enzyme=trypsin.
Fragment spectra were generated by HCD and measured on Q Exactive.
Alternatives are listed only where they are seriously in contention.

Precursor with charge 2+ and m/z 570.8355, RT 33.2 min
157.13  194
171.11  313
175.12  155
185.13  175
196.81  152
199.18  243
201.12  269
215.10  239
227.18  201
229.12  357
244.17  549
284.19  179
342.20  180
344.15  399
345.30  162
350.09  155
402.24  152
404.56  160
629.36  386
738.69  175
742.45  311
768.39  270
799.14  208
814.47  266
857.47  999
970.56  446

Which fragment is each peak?
857.47 is y_8 | 244.17 is y_2 | 970.56 is y_9 | 629.36 is y_6 | 229.12 is internal ID | 171.11 is b_2 | 742.45 is y_7 | 201.12 is internal IS | 199.18 is internal LI-CO | 227.18 is internal LI | 284.19 is b_3 | 402.24 is y_4

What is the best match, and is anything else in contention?
GLIDLNISAPK
Estimated probability: 99%
Runners-up: none

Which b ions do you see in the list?
b2 and b3.